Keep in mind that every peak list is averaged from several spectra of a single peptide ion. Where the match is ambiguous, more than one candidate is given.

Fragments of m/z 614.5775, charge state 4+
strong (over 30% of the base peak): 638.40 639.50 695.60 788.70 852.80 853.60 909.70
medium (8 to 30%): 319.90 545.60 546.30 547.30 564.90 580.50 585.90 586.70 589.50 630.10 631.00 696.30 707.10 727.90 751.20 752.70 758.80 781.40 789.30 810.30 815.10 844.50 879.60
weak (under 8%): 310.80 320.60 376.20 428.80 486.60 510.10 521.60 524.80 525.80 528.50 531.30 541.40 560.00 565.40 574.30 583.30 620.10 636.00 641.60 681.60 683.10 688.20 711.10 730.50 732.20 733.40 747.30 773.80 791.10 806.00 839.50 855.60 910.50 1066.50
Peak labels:
mz,ion
541.40,y5
638.40,y6
319.90,y6(2+)
1066.50,y9
707.10,y19(3+)
752.70,y20(3+)
546.30,b5
589.50,b11(2+)
695.60,b13(2+)
788.70,b14(2+)
852.80,b15(2+)
909.70,b16(2+)
810.30,b8-H2O
630.10,b12-H2O(2+)
547.30,b5 iso1
Top candidate: ISHAHPGQYVSVLWEIPGLSHK (confidence 99%)
Molecular formula: C114H171N31O30 | Monoisotopic mass: 2454.2808 Da | Share of listed intensity explained: 46% | Bonds covered: 9 of 21 | Protein match: Flavohemoprotein (SPAC869.02c, Q9URY5) | Protein positions: 208-229

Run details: The specimen is from Schizosaccharomyces pombe. Precursor fragmentation: CID. Expect fragment mass errors of up to 0.5 m/z.